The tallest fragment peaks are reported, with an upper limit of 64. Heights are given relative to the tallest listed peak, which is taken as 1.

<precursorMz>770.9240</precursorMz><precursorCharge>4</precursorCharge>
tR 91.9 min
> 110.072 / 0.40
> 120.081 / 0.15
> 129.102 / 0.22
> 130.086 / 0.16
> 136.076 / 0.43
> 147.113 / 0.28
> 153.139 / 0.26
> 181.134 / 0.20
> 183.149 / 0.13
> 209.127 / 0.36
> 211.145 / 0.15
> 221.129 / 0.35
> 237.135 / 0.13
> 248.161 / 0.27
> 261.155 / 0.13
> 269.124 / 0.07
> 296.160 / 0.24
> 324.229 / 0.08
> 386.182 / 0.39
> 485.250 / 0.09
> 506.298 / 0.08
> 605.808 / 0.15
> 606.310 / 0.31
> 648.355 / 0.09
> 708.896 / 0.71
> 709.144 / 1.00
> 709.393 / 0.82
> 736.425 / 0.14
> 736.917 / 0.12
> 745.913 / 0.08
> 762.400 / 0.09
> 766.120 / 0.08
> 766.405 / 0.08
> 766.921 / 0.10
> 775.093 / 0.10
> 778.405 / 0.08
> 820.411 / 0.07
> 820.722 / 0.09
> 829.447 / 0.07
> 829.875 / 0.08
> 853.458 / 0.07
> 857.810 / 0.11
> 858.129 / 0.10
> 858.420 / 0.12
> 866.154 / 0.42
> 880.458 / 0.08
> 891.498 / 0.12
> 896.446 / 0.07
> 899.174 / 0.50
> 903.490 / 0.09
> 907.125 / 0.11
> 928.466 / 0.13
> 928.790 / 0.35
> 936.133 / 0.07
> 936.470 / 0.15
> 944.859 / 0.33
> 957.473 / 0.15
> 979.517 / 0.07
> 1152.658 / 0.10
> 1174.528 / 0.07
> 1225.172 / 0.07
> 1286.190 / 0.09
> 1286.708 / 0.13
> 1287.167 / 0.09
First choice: TFHVNSGNRLLLQEVRLPDLPGNYVTK - strong
Mods: none | Molecular formula: C138H222N40O40 | Theoretical neutral mass: 3079.6567 Da | Mass error: +3.3 ppm | Intensity explained: 58% | Backbone bonds with an ion: 9 of 26 | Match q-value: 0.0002 | Protein match: Pregnancy zone protein (Pzp, Q61838) | Species: Mus musculus | Precursor neutral mass: 3079.667 Da
What each peak is:
709.14 → y25 4+ M+1
709.39 → y25 4+ M+2
708.90 → y25 4+
899.17 → y24 3+
136.08 → Imm-Y
866.15 → y23 3+
110.07 → Imm-H
386.18 → b3
221.13 → a2
944.86 → y25 3+
147.11 → y1
248.16 → y2
129.10 → y1-H2O
130.09 → y1-NH3
120.08 → Imm-F
736.43 → y13 2+
891.50 → y8
857.81 → b23 3+
485.25 → b4
1286.19 → b23 2+
766.41 → parent-H2O 4+
778.41 → y7
269.12 → int PGN

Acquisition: The sample analysed here came from Mus musculus. Recorded for this sample: strain: C57BL/10J; extract: SDS lysate, MED FASP LysC and trypsin digest. The digesting enzyme was trypsin. Acquired on Q Exactive HF with HCD.